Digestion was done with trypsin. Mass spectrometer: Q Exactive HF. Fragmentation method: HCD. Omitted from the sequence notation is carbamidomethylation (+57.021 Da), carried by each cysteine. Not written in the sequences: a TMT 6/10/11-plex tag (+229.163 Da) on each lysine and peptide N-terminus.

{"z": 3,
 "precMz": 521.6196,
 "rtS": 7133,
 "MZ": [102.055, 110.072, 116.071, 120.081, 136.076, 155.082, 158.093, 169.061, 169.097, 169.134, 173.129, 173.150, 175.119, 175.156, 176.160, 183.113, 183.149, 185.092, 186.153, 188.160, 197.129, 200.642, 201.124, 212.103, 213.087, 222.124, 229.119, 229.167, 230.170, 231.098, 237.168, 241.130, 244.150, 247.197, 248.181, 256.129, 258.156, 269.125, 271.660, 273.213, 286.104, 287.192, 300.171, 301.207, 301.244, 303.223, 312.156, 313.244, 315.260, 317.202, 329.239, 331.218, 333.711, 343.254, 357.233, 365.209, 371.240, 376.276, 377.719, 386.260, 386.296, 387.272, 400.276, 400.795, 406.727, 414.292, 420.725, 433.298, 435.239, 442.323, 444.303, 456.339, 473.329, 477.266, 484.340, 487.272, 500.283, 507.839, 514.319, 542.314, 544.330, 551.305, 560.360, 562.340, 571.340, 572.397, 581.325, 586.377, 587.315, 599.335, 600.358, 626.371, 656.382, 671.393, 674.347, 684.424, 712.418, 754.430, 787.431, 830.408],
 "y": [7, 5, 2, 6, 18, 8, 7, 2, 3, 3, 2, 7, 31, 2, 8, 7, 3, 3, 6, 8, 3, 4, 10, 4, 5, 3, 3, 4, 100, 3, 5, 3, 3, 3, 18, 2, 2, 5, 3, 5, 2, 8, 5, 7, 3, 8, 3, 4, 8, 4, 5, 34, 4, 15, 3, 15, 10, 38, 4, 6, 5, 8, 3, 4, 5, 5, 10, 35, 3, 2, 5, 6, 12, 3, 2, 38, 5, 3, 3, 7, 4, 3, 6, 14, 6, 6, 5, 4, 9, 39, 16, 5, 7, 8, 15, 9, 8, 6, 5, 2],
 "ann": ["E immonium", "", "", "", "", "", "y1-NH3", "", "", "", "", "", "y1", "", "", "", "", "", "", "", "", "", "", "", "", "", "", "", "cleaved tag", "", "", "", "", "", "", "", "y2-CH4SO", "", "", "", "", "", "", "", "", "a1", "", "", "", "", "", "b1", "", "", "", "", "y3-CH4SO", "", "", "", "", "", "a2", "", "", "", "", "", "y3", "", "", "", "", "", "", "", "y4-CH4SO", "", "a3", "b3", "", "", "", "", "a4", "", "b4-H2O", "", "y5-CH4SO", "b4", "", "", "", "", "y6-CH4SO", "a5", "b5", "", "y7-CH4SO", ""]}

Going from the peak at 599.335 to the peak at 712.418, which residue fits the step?
The gap equals 113.083 and corresponds to leucine or isoleucine (L/I), which has a residue mass of 113.084.

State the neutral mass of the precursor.
1561.837 Da = 3 × (m/z − 1.00728).

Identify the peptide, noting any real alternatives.
TPNGIISSELM(+15.99)R
ID confidence: 0.99
Lower-ranked matches: none close

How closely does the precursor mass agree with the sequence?
That is an error of +2.1 ppm, since the calculated m/z is 521.6185.

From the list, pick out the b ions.
b1, b3, b4 and b5.